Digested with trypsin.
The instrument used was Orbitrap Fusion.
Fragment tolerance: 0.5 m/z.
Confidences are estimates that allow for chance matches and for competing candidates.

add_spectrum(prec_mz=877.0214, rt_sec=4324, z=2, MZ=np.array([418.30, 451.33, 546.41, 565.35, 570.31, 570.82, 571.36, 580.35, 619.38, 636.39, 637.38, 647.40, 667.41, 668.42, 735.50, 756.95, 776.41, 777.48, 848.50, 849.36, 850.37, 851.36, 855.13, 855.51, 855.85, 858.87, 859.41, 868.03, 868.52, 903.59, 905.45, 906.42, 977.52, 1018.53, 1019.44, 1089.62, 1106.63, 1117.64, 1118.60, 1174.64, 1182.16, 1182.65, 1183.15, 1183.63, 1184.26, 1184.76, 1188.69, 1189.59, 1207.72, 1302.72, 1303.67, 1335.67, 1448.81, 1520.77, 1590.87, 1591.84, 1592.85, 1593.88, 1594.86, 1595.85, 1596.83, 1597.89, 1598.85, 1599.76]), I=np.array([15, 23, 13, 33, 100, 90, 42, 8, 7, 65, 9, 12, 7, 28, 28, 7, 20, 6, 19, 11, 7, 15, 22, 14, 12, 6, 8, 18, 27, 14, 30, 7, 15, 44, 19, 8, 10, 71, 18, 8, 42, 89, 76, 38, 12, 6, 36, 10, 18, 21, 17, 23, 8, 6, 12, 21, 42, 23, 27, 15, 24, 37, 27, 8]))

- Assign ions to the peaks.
    418.30 b1
  451.33 y1
  546.41 b2
  565.35 y2
  636.39 y3
  637.38 y3 iso1
  647.40 b3
  668.42 y9 2+
  735.50 y4
  776.41 b4
  777.48 b4 iso1
  848.50 y5
  849.36 y5 iso1
  868.03 precursor-H2O 2+
  905.45 b5
  906.42 b5 iso1
  977.52 y6
  1018.53 b6
  1019.44 b6 iso1
  1089.62 y7-NH3 or a7
  1106.63 y7
  1117.64 b7
  1118.60 b7 iso1
  1188.69 b8
  1189.59 b8 iso1
  1207.72 y8
  1302.72 b9
  1303.67 b9 iso1
  1335.67 y9

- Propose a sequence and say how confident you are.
  [TMTpro]-LQTEELVANK[TMTpro]
Confidence: 0.99

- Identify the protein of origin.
  Semenogelin-2 (SEMG2, Q95196), residues 196 to 205 (other genes whose proteins hold it: 1).

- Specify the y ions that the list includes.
  y1, y2, y3, y4, y5, y6, y7, y8 and y9.

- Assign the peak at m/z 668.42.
  m/z 668.42 is identified as y9 2+, representing the last 9 residues (QTEELVANK), charge 2+.